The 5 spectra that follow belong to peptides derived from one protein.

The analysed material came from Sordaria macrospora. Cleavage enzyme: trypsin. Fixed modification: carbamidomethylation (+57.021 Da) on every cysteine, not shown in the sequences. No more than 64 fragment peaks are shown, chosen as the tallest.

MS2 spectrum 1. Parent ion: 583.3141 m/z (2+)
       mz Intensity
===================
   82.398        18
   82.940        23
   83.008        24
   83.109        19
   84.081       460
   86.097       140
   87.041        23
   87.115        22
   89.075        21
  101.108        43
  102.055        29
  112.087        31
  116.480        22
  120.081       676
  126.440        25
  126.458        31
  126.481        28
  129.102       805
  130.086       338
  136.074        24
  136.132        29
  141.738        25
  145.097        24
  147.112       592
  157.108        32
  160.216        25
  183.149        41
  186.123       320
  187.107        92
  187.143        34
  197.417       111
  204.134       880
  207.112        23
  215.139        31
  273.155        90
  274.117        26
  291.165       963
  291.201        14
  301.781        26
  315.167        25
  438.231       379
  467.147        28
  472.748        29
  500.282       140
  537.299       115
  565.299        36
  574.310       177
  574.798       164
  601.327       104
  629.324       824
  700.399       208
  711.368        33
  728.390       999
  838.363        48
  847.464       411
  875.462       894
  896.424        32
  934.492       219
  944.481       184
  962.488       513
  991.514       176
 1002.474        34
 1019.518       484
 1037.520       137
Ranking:
* RITEEVFSGK [secure, 99%]
Peak identities:
84.081	immonium K-NH3
86.097	immonium L/I
101.108	immonium K
102.055	immonium E
112.087	immonium R-NH3
120.081	immonium F
129.102	y1-H2O
130.086	y1-NH3
147.112	y1
186.123	y2-H2O
187.107	y2-NH3
187.143	int IT-CO
204.134	y2
215.139	int IT
273.155	y3-H2O
291.165	y3
315.167	b5^2+
438.231	y4
472.748	b8-H2O^2+
500.282	b4
537.299	y5
574.310	prec-H2O^2+
574.798	prec-NH3^2+
601.327	a5
629.324	b5
700.399	a6
711.368	b6-NH3
728.390	b6
847.464	a7
875.462	b7
896.424	y8
934.492	a8
944.481	b8-H2O
962.488	b8
991.514	y9-H2O
1002.474	b9-NH3
1019.518	b9

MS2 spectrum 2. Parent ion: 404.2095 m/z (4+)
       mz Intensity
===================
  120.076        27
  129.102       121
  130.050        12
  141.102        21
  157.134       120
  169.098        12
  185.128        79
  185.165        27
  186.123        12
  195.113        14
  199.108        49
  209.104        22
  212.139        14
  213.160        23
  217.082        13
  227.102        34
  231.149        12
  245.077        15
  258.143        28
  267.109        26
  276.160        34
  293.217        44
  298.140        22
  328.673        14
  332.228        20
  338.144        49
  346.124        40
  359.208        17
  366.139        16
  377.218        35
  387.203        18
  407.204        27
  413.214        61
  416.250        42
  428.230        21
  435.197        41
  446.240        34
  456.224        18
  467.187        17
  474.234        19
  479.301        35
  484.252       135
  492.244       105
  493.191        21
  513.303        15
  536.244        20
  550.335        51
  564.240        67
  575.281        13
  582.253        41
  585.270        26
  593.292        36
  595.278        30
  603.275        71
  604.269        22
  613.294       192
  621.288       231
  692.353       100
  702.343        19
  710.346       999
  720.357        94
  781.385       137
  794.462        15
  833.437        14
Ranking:
* KFTDEVLAPEAHEK [secure, 99%]
Peak identities:
129.102	y1-H2O
141.102	int AP-CO
157.134	int LA-CO
169.098	int AP
185.128	int LA
185.165	int VL-CO
199.108	int PE-CO
209.104	int AH
213.160	int VL
217.082	int TD
227.102	int PE
245.077	int DE
258.143	y2-H2O
267.109	int HE
298.140	int APE
338.144	int EAH
346.124	int TDE
359.208	b3-H2O
377.218	b3
413.214	y3
435.197	int PEAH
467.187	int EAHE
474.234	b4-H2O
484.252	y4
492.244	b4
493.191	int FTDE
564.240	int PEAHE
593.292	a5
595.278	y5-H2O
603.275	b5-H2O
613.294	y5
621.288	b5
702.343	b6-H2O
710.346	y6
720.357	b6
781.385	y7
833.437	b7
Likely also present: KSSLPFAFGKK (3+, m/z 403.90): y3 332.228, b4 416.250, y4 479.301, b5 513.303, y5 550.335

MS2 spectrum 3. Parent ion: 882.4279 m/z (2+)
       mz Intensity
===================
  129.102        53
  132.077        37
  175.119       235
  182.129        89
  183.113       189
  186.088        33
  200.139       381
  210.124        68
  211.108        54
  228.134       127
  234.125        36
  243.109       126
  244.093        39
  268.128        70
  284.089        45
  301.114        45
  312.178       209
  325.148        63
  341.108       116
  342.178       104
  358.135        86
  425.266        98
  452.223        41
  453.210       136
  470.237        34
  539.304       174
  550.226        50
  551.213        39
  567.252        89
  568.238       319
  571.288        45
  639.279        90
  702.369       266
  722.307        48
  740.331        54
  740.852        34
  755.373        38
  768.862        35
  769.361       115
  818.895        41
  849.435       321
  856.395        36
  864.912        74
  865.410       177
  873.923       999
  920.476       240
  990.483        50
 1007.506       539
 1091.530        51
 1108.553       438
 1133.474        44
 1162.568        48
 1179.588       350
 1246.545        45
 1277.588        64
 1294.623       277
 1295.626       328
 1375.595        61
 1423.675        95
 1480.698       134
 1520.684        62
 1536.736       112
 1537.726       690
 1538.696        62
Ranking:
* QVGGQDATSAFYNLHR [secure, 99%]
Peak identities:
175.119	y1
186.088	int GQ
200.139	a2
210.124	b2-H2O
211.108	b2-NH3
228.134	b2
243.109	int GGQ
244.093	int QD
268.128	b3-NH3
301.114	int GQD
312.178	y2
325.148	b4-NH3
342.178	b4
358.135	int GGQD
425.266	y3
452.223	b5-H2O
453.210	b5-NH3
470.237	b5
539.304	y4
567.252	b6-H2O
568.238	b6-NH3
639.279	b7-NH3
702.369	y5
768.862	y14^2+
849.435	y6
873.923	prec-NH3^2+
920.476	y7
990.483	y8-NH3
1007.506	y8
1091.530	y9-NH3
1108.553	y9
1162.568	y10-NH3
1179.588	y10
1277.588	y11-NH3
1294.623	y11
1295.626	y11 13C

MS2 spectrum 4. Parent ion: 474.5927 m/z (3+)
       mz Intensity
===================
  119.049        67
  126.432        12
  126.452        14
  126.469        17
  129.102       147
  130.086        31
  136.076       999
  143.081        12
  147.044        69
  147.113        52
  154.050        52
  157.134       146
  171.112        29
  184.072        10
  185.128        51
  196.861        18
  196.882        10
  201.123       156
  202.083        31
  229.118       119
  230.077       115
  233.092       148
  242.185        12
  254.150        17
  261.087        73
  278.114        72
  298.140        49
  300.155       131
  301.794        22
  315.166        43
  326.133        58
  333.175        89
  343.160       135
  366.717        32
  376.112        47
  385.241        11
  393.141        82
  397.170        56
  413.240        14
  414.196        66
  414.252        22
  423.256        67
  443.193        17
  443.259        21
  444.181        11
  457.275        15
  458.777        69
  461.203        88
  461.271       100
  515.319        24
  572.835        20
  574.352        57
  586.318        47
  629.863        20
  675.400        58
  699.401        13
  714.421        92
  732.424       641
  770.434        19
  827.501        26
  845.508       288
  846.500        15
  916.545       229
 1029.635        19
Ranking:
* YNDLAIGTIKGEK [secure, 99%]
Peak identities:
129.102	y1-H2O
130.086	y1-NH3
136.076	immonium Y
147.113	y1
157.134	int LA-CO
171.112	int IG
185.128	int LA
201.123	int DL-CO
202.083	int ND-CO
229.118	int DL
230.077	int ND
242.185	int IK
261.087	b2-NH3
278.114	b2
300.155	int DLA
315.166	y3-H2O
333.175	y3
343.160	int NDL
366.717	y7^2+
376.112	b3-NH3
385.241	int IGTI
393.141	b3
413.240	int DLAI
414.196	int NDLA
414.252	y8-H2O^2+
423.256	y8^2+
443.259	y4-H2O
458.777	y9^2+
461.271	y4
515.319	y10^2+
572.835	y11^2+
574.352	y5
629.863	y12^2+
675.400	y6
714.421	y7-H2O
732.424	y7
827.501	y8-H2O
845.508	y8
916.545	y9
1029.635	y10

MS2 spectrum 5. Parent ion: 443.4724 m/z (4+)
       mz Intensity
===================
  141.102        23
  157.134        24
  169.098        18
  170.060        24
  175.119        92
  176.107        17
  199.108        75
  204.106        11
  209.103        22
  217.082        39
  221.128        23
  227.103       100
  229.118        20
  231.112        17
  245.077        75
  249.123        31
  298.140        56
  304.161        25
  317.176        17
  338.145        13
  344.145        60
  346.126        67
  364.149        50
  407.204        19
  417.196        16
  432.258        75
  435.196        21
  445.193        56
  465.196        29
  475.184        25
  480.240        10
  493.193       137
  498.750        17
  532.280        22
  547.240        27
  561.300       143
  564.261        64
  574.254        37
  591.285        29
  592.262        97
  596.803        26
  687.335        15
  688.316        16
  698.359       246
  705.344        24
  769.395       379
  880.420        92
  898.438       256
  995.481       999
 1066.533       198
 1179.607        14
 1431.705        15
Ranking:
* FTDEVLAPEAHEKER [secure, 99%]
Peak identities:
141.102	int AP-CO
169.098	int AP
175.119	y1
199.108	int PE-CO
209.103	int AH
217.082	int TD
221.128	a2
227.103	int PE
229.118	int EV
231.112	b2-H2O
245.077	int DE
249.123	b2
298.140	int APE
304.161	y2
338.145	int EAH
344.145	int DEV
346.126	int TDE
364.149	b3
432.258	y3
435.196	int PEAH
445.193	int TDEV
465.196	a4
475.184	b4-H2O
493.193	b4
561.300	y4
574.254	b5-H2O
592.262	b5
687.335	b6-H2O
698.359	y5
705.344	b6
769.395	y6
880.420	y7-H2O
898.438	y7
995.481	y8
1066.533	y9
1179.607	y10

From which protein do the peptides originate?
Cytochrome b5 heme-binding domain-containing protein (SMACR_05553, A0A8S9A050).

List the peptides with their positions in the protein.
QVGGQDATSAFYNLHR (53-68), YNDLAIGTIKGEK (75-87), KFTDEVLAPEAHEK (131-144), FTDEVLAPEAHEKER (132-146), RITEEVFSGK (238-247).

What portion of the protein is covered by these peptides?
Coverage = 55/519 residues = 11%.